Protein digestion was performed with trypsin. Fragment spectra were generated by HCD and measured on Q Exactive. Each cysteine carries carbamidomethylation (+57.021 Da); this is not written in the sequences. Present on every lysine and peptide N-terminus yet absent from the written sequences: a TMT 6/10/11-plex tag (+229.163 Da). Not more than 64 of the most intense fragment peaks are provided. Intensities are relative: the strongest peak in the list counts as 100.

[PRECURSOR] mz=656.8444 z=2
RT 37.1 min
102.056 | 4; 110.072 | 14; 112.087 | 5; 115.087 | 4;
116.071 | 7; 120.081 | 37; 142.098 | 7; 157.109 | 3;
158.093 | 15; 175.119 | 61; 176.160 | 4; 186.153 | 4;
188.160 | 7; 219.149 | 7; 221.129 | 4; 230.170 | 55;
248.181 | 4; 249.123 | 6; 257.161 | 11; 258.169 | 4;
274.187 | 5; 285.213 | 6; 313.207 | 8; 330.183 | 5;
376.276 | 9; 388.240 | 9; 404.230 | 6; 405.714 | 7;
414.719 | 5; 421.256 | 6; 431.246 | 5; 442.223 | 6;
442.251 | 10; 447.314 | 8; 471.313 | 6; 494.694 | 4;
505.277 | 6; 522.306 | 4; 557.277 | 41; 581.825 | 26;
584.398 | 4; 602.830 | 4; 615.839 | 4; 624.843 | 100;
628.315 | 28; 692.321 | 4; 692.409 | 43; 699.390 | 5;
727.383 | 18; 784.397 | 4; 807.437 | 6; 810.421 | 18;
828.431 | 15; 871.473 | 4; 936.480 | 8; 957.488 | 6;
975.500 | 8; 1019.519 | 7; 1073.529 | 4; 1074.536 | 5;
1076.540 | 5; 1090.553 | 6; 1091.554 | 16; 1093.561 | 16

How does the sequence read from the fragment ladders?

At charge 2+, a precursor m/z of 656.8444 gives a neutral mass of 1311.674 Da.

With water plus a proton (19.018) as the starting point, the y ladder from the C-terminus reads:
y1 175.119: +156.101 = R
y2 274.187: +99.068 = V
y3 421.256: +147.069 = F
y4 522.306: +101.050 = T
y6 692.409: +170.103 = tentatively A + V, or G + L/I, order unknown
y7 807.437: +115.028 = D
y8 936.480: +129.043 = E
Delta mass, final y ion to intact peptide (MH+): 376.20 = M(+15.99) with the terminal +229.16

Putting the steps together: M(ox)ED<gap 170.103>TFVR. This is not a full sequence.

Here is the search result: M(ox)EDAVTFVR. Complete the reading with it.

The gap of 170.103 is AV, calculated 170.106.
Peptide mass: 1311.670 Da (calculated).

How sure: 0.99
What each peak is:
175.119: y1+
274.187: y2+
421.256: y3+
522.306: y4+
692.409: y6+
807.437: y7+
936.480: y8+
157.109: y1-H2O+
158.093: y1-NH3+
257.161: y2-NH3+
404.230: y3-NH3+
505.277: y4-NH3+
442.251: b2-CH4SO+
557.277: b3-CH4SO+
628.315: b4-CH4SO+
727.383: b5-CH4SO+
828.431: b6-CH4SO+
975.500: b7-CH4SO+
624.843: precursor-CH4SO++
102.056: Imm-E
112.087: Imm-R-NH3
120.081: Imm-F
230.170: intact tag